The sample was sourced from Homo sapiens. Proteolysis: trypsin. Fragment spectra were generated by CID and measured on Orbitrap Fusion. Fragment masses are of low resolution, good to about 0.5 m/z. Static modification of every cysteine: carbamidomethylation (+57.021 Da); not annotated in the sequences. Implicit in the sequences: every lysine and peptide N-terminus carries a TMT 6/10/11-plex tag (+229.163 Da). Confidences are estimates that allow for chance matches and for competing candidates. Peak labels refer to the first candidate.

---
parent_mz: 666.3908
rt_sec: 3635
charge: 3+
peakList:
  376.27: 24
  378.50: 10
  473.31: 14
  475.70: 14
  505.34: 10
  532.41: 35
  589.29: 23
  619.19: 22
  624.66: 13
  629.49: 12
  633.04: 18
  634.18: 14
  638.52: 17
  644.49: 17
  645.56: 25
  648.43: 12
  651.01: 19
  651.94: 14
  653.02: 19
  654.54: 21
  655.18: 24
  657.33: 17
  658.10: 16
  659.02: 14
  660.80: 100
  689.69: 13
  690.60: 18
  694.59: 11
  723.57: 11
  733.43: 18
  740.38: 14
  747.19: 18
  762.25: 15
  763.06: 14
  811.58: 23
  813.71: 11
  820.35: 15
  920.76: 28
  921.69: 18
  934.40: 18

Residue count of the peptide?
14 amino acid residues.

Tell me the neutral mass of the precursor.
1996.151 Da, calculated as (m/z − 1.00728) × 3.

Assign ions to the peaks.
376.27 [y1]; 473.31 [b2]; 475.70 [b7(2+)]; 505.34 [y2]; 532.41 [b8(2+)]; 589.29 [b9(2+)]; 619.19 [y3]; 629.49 [y9(2+)]; 633.04 [b10(2+)]; 733.43 [y4]; 740.38 [b5]; 747.19 [b12(2+)]; 811.58 [b13(2+)]; 820.35 [y5]; 934.40 [y6]

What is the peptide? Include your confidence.
SRPAVPLLNSNNEK [high]

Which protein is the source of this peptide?
Platelet endothelial cell adhesion molecule (PECAM1, P16284), residues 638 to 651.